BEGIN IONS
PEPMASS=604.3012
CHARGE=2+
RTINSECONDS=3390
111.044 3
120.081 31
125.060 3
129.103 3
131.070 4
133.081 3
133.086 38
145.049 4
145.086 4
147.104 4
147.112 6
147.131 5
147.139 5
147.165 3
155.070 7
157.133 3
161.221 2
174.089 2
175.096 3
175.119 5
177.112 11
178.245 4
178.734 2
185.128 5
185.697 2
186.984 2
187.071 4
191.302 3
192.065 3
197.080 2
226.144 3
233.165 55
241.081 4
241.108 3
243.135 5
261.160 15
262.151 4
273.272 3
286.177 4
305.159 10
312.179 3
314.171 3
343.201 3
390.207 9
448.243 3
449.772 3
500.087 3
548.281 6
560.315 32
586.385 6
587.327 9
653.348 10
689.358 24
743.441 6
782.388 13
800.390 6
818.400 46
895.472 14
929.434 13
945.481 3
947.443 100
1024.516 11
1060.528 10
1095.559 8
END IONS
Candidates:
1) FLEEEGLQSR - very high, 99%
PTMs: none; Molecular formula: C52H82N14O19; Calculated monoisotopic mass: 1206.5881 Da; Bond coverage: 7 of 9; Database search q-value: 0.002; Source protein: Pyruvate oxidase (spxB, Q54970); Neutral mass: 1206.588 Da; Cleavage: one end was not made by the enzyme; Order not fixed by the main ion series: G6-L7
Assignments: [(175.119, "y1"), (262.151, "y2"), (560.315, "y5"), (689.358, "y6"), (947.443, "y8"), (1060.528, "y9"), (261.160, "b2"), (818.400, "b7"), (800.390, "b7-H2O"), (929.434, "b8-NH3"), (233.165, "a2"), (187.071, "internal-EG"), (243.135, "internal-LE"), (120.081, "immonium F")]

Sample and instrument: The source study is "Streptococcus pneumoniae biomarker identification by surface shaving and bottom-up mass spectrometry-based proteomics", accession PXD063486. Derived from Streptococcus pneumoniae. Surface proteomics of 11 genetically diverse clinical Streptococcus pneumoniae strains, selected by pan-genome analysis, to find species-specific protein and peptide biomarkers for diagnostics and treatment targets. Each strain was surface-shaved with trypsin in three biological replicates and analysed by label-free LC-MS/MS. Recorded for this sample: strain: CCUG 17113; material: intact cells (surface-shaved peptides); medium: Columbia agar with 5% horse blood; time: 18 h (stationary phase); extract: trypsin surface shaving; method: Orbitrap Fusion Lumos, DDA. For digestion, trypsin was used.